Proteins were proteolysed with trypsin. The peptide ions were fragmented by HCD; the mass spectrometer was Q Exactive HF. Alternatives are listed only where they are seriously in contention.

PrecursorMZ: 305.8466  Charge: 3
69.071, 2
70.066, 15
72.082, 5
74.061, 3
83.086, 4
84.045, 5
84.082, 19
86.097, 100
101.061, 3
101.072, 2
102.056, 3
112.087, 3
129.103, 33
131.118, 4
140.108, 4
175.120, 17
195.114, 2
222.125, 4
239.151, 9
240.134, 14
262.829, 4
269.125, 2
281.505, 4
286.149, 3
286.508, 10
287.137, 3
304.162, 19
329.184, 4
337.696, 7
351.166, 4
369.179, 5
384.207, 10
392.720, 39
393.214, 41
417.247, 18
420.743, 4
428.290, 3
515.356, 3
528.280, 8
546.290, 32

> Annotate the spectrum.
175.120 → y1
304.162 → y2
417.247 → y3
546.290 → y4
337.696 → y5^2
286.149 → y2-H2O
287.137 → y2-NH3
528.280 → y4-H2O
329.184 → y5-NH3^2
392.720 → y6-H2O^2
393.214 → y6-NH3^2
84.045 → Imm-E-H2O
84.082 → Imm-K-NH3
86.097 → Imm-L/I
101.072 → Imm-Q
102.056 → Imm-E
112.087 → Imm-R-NH3

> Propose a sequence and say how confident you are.
* LQKEIER | almost certain